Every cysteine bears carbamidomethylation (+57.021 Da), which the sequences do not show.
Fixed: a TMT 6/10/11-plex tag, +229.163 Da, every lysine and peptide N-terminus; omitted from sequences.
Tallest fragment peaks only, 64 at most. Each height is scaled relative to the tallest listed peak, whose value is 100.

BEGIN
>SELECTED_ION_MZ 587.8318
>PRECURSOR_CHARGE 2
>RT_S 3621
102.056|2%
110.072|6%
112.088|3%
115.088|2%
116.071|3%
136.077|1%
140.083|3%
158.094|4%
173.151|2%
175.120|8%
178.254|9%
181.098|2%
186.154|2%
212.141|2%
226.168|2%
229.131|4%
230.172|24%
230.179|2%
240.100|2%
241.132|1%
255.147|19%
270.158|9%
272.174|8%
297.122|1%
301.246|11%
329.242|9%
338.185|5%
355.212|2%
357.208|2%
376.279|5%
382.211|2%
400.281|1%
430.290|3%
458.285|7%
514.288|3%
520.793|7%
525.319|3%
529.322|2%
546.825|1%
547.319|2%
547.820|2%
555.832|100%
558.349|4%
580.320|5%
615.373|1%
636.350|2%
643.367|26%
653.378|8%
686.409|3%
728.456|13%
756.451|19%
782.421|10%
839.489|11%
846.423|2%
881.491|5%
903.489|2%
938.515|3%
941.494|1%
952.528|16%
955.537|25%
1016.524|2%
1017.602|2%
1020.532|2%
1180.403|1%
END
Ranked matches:
  VEQGLM(ox)PR, high, 99%
Elemental formula: C47[13C]4H88N13[15N]O15S; Monoisotopic mass: 1173.6379 Da; Precursor error: +9.5 ppm; Share of listed intensity explained: 67%; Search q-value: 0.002; Organism: Desulfitobacterium hafniense; Measured neutral mass: 1173.649 Da
Peak assignments: 102.056 = immonium E | 112.088 = immonium R-NH3 | 158.094 = y1-NH3 | 175.120 = y1 | 230.172 = whole tag | 255.147 = y2-NH3 | 272.174 = y2 | 301.246 = a1 | 329.242 = b1 | 355.212 = y3-CH4SO | 430.290 = a2 | 458.285 = b2 | 514.288 = y4-H2O | 525.319 = y5-CH4SO | 555.832 = precursor-CH4SO²⁺ | 558.349 = a3 | 615.373 = a4 | 643.367 = b4 | 653.378 = y6-CH4SO | 728.456 = a5 | 756.451 = b5 | 782.421 = y7-CH4SO | 839.489 = b6-CH4SO | 846.423 = y7 | 903.489 = b6

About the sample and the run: The material is from Desulfitobacterium hafniense DCB-2. Recorded for this sample: strain: DCB-2; material: cells; extract: OFF-Gel peptide fraction; fraction: 05. The protease here was trypsin. The instrument was Orbitrap Fusion Lumos, and the fragmentation method was HCD.